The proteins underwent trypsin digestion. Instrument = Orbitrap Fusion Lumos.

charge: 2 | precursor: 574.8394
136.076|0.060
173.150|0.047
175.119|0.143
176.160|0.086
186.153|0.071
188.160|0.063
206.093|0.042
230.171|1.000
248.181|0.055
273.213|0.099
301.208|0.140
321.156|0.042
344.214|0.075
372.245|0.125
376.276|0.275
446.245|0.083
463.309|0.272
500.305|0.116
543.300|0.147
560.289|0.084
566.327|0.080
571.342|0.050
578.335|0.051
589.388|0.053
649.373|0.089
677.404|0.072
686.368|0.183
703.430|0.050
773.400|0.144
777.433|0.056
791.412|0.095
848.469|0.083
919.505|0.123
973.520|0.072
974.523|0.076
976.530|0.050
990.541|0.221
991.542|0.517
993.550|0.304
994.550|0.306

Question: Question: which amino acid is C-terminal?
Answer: The residue is lysine (K).

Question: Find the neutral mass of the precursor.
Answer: Mass (neutral) 1147.664 Da, computed as (m/z − 1.00728) × 2.

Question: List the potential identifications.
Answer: {"(+229.16)-AAQADSK(+229.16)": "firm"}

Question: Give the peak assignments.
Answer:
  230.171 whole tag
  273.213 a1
  301.208 b1
  372.245 b2
  376.276 y1
  463.309 y2
  500.305 b3
  566.327 prec-NH3++
  571.342 b4
  578.335 y3
  649.373 y4
  686.368 b5
  773.400 b6
  777.433 y5
  848.469 y6

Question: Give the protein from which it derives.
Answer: RalBP1-associated Eps domain-containing protein 1 (Reps1, O54916), residues 669 to 675.

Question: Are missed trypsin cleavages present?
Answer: No, none.